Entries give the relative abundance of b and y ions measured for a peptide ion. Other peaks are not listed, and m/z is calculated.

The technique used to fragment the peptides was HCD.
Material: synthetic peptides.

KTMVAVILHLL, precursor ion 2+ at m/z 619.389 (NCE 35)
132.102 90 y1
230.150 16 b2
245.186 47 y2
382.245 66 y3
460.259 16 b4
495.329 24 y4
497.299 100 b9++
553.841 24 b10++
608.413 18 y5
630.364 24 b6
707.481 11 y6
743.448 34 b7
778.519 24 y7
856.532 84 b8
877.587 18 y8
993.591 18 b9
1008.627 32 y9
1109.675 18 y10

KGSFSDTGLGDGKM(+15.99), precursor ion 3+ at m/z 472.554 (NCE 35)
166.053 24 y1
186.124 60 b2
233.602 6 y4++
262.113 3 y5++
273.156 4 b3
294.148 13 y2
311.645 1 b6++
318.655 8 y6++
351.170 58 y3
362.169 3 b7++
390.680 1 b8++
420.224 10 b4
466.197 18 y4
507.256 10 b5
523.218 100 y5
622.283 24 b6
636.302 8 y6
644.280 2 y13++
693.324 8 y7
723.331 3 b7
780.352 54 b8
893.436 1 b9

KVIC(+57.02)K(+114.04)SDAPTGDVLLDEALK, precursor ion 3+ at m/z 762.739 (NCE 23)
147.113 8 y1
228.171 6 b2
260.197 5 y2
331.234 4 y3
341.255 18 b3
460.277 7 y4
473.245 7 b7++
501.285 7 b4
508.763 21 b8++
557.290 12 b9++
575.304 16 y5
607.814 19 b10++
635.848 100 y12++
671.367 24 y13++
688.388 29 y6
693.838 19 b12++
743.372 43 b13++
799.914 19 b14++
801.472 52 y7
856.456 6 b15++
893.465 3 y16++
900.540 12 y8
913.969 3 b16++
945.482 16 b7
973.480 5 y17++
1015.567 12 y9
1016.519 59 b8
1030.022 5 y18++
1072.589 30 y10
1079.557 5 y19++
1173.636 14 y11
1270.689 28 y12
1341.726 3 y13

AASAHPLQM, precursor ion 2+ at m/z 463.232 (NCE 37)
143.081 91 b2
150.058 100 y1
230.114 11 b3
268.135 5 b6++
278.117 68 y2
301.151 3 b4
391.201 6 y3
438.210 78 b5
488.254 54 y4
535.262 25 b6
625.313 5 y5
648.346 33 b7
776.405 8 b8
783.382 17 y7
854.419 5 y8

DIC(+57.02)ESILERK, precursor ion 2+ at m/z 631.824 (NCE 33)
147.113 42 y1
229.118 33 b2
303.214 21 y2
389.149 18 b3
432.257 18 y3
517.769 100 y8++
518.192 6 b4
545.341 39 y4
558.771 3 b9++
574.311 21 y9++
605.224 6 b5
658.425 27 y5
745.457 82 y6
874.499 55 y7
1034.530 88 y8
1116.535 3 b9